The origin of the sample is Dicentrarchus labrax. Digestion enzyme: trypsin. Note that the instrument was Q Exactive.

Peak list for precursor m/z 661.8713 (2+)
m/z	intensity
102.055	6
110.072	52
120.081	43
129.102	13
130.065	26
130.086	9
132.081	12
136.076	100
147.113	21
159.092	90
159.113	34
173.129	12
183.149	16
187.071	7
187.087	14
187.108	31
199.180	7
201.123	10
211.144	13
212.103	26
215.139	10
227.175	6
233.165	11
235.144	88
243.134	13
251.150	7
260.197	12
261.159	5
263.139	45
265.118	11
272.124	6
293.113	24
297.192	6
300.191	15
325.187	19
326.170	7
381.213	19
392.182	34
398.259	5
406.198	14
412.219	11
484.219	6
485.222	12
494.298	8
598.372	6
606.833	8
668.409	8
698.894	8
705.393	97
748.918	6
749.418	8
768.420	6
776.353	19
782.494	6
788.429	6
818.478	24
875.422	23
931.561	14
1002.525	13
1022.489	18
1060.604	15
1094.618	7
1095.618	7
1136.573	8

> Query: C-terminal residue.
Lysine (K).

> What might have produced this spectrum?
VYELLPNISFK (prob. 0.99)

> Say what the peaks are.
102.055 (imm. E) | 120.081 (imm. F) | 129.102 (y1-H2O) | 130.086 (y1-NH3) | 136.076 (imm. Y) | 147.113 (y1) | 173.129 (int(IS-CO)) | 183.149 (int(LP-CO)) | 199.180 (int(LL-CO)) | 201.123 (int(IS)) | 211.144 (int(LP)) | 212.103 (int(PN)) | 215.139 (int(EL-CO)) | 227.175 (int(LL)) | 235.144 (a2) | 243.134 (int(EL)) | 263.139 (b2) | 265.118 (int(YE-CO)) | 293.113 (int(YE)) | 325.187 (int(LPN)) | 381.213 (y3) | 392.182 (b3) | 406.198 (int(YEL)) | 412.219 (int(PNIS)) | 494.298 (y4) | 705.393 (y6) | 818.478 (y7) | 931.561 (y8) | 1060.604 (y9)

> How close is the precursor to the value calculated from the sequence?
m/z calculated: 661.8714. Resulting error: -0.1 ppm.

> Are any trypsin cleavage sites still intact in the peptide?
None.

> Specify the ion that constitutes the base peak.
m/z: 136.076 | Ion: imm. Y | Description: the immonium ion of tyrosine